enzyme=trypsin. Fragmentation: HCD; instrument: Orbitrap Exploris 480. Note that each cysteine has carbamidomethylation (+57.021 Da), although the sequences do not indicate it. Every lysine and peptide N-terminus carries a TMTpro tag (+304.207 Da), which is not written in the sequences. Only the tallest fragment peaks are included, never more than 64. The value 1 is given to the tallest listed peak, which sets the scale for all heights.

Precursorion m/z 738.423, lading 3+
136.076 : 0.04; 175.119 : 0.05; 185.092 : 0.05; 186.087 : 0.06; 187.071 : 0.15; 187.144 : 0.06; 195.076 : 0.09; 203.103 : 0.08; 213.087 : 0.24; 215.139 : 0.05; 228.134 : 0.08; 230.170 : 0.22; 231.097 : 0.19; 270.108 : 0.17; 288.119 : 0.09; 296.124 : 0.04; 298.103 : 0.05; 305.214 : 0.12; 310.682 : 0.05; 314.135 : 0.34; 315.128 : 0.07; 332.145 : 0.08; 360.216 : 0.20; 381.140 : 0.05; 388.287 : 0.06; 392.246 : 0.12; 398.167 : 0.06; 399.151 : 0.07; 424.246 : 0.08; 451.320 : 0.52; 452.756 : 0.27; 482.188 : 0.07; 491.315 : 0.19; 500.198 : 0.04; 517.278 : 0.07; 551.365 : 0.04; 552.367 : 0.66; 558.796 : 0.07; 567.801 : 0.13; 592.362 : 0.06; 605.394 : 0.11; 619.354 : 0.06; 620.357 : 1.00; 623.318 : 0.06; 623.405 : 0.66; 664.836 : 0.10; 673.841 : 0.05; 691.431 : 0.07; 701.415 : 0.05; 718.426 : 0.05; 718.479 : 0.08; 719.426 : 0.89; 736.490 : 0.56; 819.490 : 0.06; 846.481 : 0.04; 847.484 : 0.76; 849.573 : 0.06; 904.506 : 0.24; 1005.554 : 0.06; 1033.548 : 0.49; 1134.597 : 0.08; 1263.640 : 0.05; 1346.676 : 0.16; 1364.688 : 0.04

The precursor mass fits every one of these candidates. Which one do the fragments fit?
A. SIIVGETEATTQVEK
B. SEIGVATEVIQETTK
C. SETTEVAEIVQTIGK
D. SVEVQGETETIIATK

Best fit: D

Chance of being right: 0.99
Peaks accounted for: internal-QG (186.087) | internal-GE (187.071) | internal-TI-CO (187.144) | internal-ET-CO (203.103) | internal-ET-H2O (213.087) | internal-TI (215.139) | internal-VQ (228.134) | internal-ET (231.097) | internal-GET-H2O (270.108) | internal-GET (288.119) | intact tag (305.214) | internal-TET-H2O (314.135) | internal-QGE (315.128) | internal-TET (332.145) | b1 (392.246) | y1 (451.320) | b2 (491.315) | y2 (552.367) | a3 (592.362) | y3-H2O (605.394) | b3 (620.357) | y3 (623.405) | a4 (691.431) | b4-H2O (701.415) | y4-H2O (718.479) | b4 (719.426) | y4 (736.490) | a5 (819.490) | b5 (847.484) | y5 (849.573) | b6 (904.506) | a7 (1005.554) | b7 (1033.548) | b8 (1134.597) | b9 (1263.640) | b10-H2O (1346.676) | b10 (1364.688)